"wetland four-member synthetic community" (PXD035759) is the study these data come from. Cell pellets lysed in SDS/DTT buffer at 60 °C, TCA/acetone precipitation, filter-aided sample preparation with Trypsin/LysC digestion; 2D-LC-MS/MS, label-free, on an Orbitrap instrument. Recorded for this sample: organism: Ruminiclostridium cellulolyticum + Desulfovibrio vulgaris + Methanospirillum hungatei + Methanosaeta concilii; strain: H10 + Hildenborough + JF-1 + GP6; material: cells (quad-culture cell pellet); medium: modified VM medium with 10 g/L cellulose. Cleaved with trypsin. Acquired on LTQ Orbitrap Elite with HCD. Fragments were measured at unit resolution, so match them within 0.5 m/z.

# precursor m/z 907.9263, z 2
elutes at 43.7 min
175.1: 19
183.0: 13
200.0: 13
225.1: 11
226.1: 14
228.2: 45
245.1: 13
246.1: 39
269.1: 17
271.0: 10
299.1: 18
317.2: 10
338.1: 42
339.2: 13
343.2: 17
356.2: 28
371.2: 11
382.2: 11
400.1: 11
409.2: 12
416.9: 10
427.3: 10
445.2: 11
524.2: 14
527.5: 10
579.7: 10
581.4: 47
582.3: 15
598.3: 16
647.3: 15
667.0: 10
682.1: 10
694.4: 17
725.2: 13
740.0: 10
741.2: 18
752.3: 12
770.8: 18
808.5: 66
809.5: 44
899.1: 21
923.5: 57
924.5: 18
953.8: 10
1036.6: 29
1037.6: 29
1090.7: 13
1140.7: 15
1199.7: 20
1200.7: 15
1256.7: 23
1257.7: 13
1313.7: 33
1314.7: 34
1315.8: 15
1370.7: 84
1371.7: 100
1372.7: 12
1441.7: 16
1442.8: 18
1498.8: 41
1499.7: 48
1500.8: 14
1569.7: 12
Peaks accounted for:
ion	m/z
y2+	338.1
y3+	524.2
y4+	581.4
y5+	694.4
y7+	808.5
y8+	923.5
y9+	1036.6
y10+	1199.7
y11+	1256.7
y12+	1313.7
y13+	1370.7
y14+	1441.7
y15+	1498.8
y16+	1569.7
b3+	246.1
b4+	317.2
b6+	445.2
b3-H2O+	228.2
b4-H2O+	299.1
b5-H2O+	356.2
b6-H2O+	427.3
b9-H2O+	598.3
b2+ or y1+	175.1
prec-H2O++	899.1
y4+ 13C	582.3
y7+ 13C	809.5
y8+ 13C	924.5
y10+ 13C	1200.7
y11+ 13C	1257.7
y12+ 13C	1314.7
y15+ 13C	1499.7
ID: SSAAGAGGGYLDGGIGWYR
Assignment confidence: 99%
Molecular formula: C80H115N23O26 | Error: -0.2 ppm | Bond coverage: 14 of 18 | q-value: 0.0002 | From protein: cellulase (Ccel_1239, B8I0M0) | Residues: 93-111 | Species: Ruminiclostridium cellulolyticum